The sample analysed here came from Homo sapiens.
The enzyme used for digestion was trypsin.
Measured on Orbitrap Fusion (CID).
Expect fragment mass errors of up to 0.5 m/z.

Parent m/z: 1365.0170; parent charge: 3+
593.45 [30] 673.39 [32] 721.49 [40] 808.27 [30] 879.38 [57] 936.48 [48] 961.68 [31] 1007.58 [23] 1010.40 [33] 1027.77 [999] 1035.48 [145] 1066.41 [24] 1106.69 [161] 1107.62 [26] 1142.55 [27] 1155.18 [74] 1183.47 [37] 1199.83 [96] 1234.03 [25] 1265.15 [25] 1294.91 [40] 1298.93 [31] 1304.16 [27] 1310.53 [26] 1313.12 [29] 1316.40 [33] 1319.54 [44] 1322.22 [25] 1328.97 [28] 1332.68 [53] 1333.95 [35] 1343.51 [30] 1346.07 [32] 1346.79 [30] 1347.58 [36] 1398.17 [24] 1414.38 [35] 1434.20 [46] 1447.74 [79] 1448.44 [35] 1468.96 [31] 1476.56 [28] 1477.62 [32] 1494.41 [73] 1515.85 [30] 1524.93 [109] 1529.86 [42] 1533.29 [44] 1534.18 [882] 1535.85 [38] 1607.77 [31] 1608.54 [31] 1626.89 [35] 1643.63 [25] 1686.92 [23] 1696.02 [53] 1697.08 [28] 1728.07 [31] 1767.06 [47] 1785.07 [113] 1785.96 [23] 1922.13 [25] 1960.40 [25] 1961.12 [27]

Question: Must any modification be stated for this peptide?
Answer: Yes, as follows: a TMT 6/10/11-plex tag on the N-terminus and acetylation on K24.

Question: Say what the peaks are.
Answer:
* 1027.77 = y(9)
* 1534.18 = b(27)^2
* 1106.69 = b(9)
* 1035.48 = b(8)
* 1785.07 = y(17)
* 1524.93 = b(27)-H2O^2
* 1199.83 = y(22)^2 or y(11)
* 1447.74 = b(25)^2
* 1155.18 = b(19)^2
* 1494.41 = y(27)^2
* 1332.68 = b(11)
* 1696.02 = b(14)
* 936.48 = b(7)
* 1767.06 = y(17)-H2O
* 1529.86 = y(28)^2
* 721.49 = b(4)
* 1626.89 = y(15)
* 673.39 = y(6)
* 961.68 = y(18)^2
* 1298.93 = y(12)
* 1468.96 = y(13)
* 1728.07 = y(16)
* 1607.77 = y(30)^2
* 593.45 = b(3)
* 1313.12 = b(23)^2
* 1476.56 = b(26)^2
* 1697.08 = b(14) 13C
* 1142.55 = y(10)
* 1107.62 = b(9) 13C
* 1643.63 = y(31)^2
* 1922.13 = y(18)
* 1398.17 = b(24)^2
* 1785.96 = y(17) 13C
* 1686.92 = y(32)^2

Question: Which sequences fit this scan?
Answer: (+229.16)-SLYQSAGVAPESFEYIEAHGTGTK(+42.01)VGDPQELNGITR - 99%

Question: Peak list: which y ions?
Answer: y6, y9, y10, y12, y13, y15, y16, y17, y18, y27, y28, y30, y31 and y32.

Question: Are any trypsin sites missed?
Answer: Count: 0.

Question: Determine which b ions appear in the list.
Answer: b3, b4, b7, b8, b9, b11, b14, b19, b23, b24, b25, b26 and b27.

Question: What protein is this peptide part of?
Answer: Fatty acid synthase (FASN, P49327), residues 275 to 310.